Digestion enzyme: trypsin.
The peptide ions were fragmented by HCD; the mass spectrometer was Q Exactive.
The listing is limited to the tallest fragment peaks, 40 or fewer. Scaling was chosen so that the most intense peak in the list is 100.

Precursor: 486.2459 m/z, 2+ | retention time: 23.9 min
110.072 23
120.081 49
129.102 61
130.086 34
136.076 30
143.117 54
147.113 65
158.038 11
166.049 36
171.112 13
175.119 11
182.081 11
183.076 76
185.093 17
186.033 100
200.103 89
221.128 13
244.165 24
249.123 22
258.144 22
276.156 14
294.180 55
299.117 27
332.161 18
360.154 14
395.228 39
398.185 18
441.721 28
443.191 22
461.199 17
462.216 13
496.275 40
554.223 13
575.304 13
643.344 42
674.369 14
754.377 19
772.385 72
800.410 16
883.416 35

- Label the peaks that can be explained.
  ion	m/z
y1	147.113
y2	294.180
y3	395.228
y4	496.275
y5	643.344
y6	772.385
b2	200.103
y1-H2O	129.102
y1-NH3	130.086
y6-H2O	754.377
y7-NH3	883.416
y7-H2O(2+)	441.721
b2-NH3	183.076
FT-CO internal	221.128
FT internal	249.123
imm F	120.081

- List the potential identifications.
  {"AQEFTTFK": 0.99}